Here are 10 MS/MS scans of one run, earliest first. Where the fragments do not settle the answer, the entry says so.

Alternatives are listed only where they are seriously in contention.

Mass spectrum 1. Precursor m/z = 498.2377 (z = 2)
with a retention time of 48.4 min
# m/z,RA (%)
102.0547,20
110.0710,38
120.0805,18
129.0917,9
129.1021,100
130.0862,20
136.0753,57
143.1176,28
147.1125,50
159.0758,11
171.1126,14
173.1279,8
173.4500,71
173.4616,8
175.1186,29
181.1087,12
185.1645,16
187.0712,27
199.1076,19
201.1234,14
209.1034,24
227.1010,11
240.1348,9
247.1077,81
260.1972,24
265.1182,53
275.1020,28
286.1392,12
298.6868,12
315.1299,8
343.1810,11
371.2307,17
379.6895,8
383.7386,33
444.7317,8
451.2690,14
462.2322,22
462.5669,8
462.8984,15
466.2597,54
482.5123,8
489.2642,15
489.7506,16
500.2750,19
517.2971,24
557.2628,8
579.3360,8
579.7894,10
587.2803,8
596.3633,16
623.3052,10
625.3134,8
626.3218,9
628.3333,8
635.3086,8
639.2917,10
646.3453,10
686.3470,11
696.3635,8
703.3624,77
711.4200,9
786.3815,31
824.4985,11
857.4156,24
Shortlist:
1. EYGEQELK [high, 90%]
Residues the ladder does not order: E1-Y2, Q5-E6
Fragment annotation: 102.0547 = a1; 129.1021 = y1-H2O; 130.0862 = y1-NH3; 136.0753 = imm. Y; 147.1125 = y1; 260.1972 = y2; 265.1182 = a2; 275.1020 = b2-H2O; 315.1299 = int(GEQ); 343.1810 = y6-H2O++; 371.2307 = y3-H2O; 500.2750 = y4-NH3; 517.2971 = y4; 628.3333 = y5-H2O; 646.3453 = y5; 686.3470 = y6-NH3; 703.3624 = y6

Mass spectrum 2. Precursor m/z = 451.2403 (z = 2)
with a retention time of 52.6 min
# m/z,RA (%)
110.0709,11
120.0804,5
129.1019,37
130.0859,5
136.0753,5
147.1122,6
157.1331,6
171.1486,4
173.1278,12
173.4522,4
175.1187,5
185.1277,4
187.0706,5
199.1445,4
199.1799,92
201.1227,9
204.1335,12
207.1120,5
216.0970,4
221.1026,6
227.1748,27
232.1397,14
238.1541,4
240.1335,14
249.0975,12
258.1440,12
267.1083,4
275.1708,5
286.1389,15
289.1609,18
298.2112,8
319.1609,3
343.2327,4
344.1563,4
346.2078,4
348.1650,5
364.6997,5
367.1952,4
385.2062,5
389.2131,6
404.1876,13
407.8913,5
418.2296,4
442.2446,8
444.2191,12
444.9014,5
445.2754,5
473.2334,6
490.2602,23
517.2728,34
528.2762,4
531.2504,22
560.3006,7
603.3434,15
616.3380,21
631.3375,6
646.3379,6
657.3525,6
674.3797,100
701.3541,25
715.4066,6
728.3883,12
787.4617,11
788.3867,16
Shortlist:
1. ADVVLDGGR [very high, 98%]
Residues the ladder does not order: A1-D2
Fragment annotation: 175.1187 = y1; 187.0706 = b2; 232.1397 = y2; 258.1440 = a3; 286.1389 = b3; 289.1609 = y3; 367.1952 = b4-H2O; 385.2062 = b4; 404.1876 = y4; 517.2728 = y5; 616.3380 = y6; 715.4066 = y7
Likely also present: LSGISPDGR (2+, m/z 451.24): 201.1227 = b2; 444.2191 = y4; 531.2504 = y5; 701.3541 = y7; 788.3867 = y8

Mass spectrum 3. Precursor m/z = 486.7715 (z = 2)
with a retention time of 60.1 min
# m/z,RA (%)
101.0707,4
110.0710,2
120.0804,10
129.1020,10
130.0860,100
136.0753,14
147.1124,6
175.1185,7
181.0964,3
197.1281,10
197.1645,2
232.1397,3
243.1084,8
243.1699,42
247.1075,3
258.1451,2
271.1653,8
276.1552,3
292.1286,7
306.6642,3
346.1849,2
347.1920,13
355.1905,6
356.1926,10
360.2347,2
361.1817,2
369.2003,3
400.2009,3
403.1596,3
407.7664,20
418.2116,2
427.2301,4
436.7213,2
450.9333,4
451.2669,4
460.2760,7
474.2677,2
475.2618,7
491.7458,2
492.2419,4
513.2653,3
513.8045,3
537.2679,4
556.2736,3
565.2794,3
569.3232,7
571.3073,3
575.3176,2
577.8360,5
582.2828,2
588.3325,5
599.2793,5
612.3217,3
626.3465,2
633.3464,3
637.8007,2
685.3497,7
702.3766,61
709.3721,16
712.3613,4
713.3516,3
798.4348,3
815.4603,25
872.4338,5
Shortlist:
1. QEAALLAEK [low, 40%]
Fragment annotation: 101.0707 = a1; 129.1020 = y1-H2O; 130.0860 = y1-NH3; 147.1124 = y1; 258.1451 = y2-H2O; 276.1552 = y2; 347.1920 = y3; 460.2760 = y4; 513.2653 = b5; 626.3465 = b6

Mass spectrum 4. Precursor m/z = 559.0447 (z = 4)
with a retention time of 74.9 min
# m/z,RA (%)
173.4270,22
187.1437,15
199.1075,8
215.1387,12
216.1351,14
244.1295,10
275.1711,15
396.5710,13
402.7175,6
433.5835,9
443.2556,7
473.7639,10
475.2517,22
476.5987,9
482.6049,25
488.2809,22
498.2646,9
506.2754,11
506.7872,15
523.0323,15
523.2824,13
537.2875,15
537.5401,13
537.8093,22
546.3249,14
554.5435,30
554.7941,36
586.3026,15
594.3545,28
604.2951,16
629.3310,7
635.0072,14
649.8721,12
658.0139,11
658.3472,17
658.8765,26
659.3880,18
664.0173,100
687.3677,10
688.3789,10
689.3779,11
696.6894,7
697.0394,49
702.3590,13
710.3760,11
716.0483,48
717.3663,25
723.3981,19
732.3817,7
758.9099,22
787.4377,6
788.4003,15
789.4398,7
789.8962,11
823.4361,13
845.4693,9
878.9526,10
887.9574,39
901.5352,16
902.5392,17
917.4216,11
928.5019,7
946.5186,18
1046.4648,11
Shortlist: unknown

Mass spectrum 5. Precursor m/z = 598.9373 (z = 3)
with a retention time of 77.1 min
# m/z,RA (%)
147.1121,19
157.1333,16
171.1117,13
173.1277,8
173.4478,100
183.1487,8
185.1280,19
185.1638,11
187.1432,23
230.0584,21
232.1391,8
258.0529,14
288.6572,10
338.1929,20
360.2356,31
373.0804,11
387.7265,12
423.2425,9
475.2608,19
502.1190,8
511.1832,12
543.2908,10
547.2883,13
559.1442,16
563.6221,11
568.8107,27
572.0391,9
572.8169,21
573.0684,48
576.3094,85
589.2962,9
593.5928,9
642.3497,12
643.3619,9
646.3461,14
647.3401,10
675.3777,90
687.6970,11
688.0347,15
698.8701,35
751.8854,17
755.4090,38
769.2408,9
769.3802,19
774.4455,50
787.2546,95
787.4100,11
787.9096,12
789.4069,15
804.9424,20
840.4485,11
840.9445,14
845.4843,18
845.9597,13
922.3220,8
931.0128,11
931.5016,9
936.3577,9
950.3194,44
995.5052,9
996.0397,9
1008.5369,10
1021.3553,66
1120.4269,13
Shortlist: no confident match

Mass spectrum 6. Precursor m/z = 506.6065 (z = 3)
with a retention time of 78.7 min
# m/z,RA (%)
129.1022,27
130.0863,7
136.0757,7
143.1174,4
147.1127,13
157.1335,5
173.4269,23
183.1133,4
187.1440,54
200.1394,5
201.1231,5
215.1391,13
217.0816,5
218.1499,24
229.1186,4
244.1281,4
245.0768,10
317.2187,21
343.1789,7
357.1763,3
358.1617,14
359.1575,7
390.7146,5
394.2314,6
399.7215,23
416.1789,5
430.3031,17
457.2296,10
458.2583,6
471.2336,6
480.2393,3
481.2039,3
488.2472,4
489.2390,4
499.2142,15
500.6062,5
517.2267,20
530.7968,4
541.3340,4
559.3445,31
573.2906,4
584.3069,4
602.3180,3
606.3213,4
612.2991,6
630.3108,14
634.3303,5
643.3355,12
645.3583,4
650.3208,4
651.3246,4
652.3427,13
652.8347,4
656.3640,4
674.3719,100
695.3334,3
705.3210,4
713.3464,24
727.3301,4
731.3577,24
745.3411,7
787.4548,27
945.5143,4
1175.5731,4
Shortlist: unassigned

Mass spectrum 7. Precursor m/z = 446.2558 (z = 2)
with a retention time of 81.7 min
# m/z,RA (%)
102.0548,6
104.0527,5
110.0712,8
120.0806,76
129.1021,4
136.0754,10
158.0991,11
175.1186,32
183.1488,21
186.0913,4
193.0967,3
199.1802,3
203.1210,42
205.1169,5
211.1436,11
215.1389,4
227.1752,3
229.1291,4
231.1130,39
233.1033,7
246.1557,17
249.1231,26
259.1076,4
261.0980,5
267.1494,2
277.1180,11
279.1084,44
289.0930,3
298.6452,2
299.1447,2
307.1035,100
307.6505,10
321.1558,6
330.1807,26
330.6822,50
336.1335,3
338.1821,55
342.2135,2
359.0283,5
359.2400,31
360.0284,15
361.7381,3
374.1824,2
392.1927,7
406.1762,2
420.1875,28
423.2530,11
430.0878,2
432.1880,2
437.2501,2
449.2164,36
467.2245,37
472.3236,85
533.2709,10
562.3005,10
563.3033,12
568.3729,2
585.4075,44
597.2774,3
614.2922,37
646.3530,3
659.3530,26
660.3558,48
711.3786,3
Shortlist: not identified

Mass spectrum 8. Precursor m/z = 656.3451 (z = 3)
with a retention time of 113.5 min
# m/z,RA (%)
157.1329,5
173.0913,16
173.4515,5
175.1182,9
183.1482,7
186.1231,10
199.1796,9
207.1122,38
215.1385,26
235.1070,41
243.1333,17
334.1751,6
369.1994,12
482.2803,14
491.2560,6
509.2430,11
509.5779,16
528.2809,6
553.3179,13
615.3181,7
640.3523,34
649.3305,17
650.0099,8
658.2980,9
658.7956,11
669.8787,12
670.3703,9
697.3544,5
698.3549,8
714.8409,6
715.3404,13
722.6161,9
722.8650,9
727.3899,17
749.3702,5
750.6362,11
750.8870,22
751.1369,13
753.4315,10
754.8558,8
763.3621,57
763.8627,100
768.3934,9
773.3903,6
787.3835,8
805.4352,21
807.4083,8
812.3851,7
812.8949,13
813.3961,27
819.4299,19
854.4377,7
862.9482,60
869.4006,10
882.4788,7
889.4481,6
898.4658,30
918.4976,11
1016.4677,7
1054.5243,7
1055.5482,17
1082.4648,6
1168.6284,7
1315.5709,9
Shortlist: not identified

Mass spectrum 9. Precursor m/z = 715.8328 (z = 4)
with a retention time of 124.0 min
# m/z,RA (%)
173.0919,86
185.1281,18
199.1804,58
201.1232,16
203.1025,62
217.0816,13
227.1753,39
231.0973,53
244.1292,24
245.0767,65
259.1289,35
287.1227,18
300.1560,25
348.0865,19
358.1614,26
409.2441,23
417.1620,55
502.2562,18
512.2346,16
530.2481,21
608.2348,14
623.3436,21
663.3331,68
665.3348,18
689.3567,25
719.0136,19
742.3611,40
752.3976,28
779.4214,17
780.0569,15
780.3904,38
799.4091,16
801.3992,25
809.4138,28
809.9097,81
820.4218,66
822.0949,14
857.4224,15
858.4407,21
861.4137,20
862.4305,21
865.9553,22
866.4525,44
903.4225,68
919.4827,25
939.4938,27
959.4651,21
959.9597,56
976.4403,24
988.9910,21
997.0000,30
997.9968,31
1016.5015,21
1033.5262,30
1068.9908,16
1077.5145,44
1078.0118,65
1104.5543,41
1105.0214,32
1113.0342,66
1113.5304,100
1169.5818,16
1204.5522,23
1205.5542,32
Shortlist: unassigned

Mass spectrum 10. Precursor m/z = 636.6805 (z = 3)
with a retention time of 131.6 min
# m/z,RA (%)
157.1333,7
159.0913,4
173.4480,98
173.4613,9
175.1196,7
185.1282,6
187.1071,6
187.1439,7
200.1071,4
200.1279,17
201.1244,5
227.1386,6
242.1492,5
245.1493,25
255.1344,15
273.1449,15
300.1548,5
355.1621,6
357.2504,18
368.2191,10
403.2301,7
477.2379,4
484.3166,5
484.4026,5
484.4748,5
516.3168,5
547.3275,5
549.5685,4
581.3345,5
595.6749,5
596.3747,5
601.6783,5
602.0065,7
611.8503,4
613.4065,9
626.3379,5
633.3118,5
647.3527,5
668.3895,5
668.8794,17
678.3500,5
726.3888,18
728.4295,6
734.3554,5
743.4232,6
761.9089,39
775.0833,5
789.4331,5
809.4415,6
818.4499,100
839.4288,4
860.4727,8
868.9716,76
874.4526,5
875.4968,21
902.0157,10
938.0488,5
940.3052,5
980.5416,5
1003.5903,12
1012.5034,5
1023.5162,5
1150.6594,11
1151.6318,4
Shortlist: not identified

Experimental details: The digest was prepared with trypsin. The instrument in this experiment was Orbitrap Fusion.